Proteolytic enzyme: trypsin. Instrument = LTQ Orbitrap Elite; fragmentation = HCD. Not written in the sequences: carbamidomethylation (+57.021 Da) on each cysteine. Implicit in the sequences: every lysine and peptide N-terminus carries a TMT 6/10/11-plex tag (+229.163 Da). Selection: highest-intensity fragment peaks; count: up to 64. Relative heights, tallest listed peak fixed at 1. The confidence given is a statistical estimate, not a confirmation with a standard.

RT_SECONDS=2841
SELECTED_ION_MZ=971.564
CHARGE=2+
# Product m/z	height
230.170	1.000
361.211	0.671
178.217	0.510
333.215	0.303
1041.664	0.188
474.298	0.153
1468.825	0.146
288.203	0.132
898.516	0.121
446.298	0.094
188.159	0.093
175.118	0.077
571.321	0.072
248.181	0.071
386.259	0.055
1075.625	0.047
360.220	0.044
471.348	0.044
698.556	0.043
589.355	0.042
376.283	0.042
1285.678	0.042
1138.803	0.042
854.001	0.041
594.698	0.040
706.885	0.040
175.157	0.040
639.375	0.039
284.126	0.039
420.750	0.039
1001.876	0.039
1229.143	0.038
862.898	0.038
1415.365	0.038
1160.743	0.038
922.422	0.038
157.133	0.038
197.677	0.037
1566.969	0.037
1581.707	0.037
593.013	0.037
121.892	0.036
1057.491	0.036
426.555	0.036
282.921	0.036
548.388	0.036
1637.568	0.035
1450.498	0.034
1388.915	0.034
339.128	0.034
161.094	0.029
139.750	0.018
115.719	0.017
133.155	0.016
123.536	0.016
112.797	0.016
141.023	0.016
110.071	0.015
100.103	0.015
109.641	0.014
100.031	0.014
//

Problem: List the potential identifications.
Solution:
- MIPTNDLKPGELR, probability 99%

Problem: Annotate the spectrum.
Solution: 175.118 (y(1)), 230.170 (cleaved tag), 284.126 (int(PGE)), 288.203 (y(2)), 333.215 (a(1)), 361.211 (b(1)), 446.298 (a(2)), 474.298 (b(2)), 571.321 (y(5)), 898.516 (int(PTNDLK)), 1041.664 (y(7)), 1468.825 (y(11))

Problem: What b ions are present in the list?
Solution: b1 and b2.

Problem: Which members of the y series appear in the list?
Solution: y1, y2, y5, y7 and y11.